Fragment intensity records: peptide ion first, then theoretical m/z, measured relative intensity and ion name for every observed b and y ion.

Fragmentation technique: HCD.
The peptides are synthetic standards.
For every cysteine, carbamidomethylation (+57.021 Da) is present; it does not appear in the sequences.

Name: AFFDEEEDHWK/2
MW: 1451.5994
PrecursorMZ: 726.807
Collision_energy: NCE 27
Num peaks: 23
147.1128 9 y1
219.1128 69 b2
333.1921 20 y2
366.1812 8 b3
470.2510 16 y3
481.2082 8 b4
486.7065 6 y7^2
544.2200 10 y8^2
585.2780 11 y4
610.2507 4 b5
617.7542 100 y9^2
691.2884 28 y10^2
714.3206 17 y5
739.2933 2 b6
843.3632 25 y6
868.3359 1 b7
972.4058 27 y7
983.3629 2 b8
1087.4327 58 y8
1120.4218 7 b9
1234.5011 61 y9
1306.5011 3 b10
1381.5696 1 y10

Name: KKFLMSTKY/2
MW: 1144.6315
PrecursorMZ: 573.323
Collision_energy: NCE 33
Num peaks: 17
182.0812 48 y1
257.1972 48 b2
310.1761 69 y2
404.2656 35 b3
411.2238 24 y3
482.7860 41 b8^2
498.2558 35 y4
509.2755 19 y8^2
517.3497 26 b4
629.2963 46 y5
648.3901 40 b5
735.4222 24 b6
742.3804 38 y6
836.4698 83 b7
889.4488 100 y7
964.5648 14 b8
1017.5438 60 y8

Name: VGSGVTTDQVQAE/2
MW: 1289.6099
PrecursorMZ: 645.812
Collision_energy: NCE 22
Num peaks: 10
148.0604 100 y1
219.0975 73 y2
400.2191 16 b5
446.2245 10 y4
501.2667 11 b6
689.3101 12 y6
845.4000 20 b9
944.4683 25 b10
1072.5270 30 b11
1143.5641 29 b12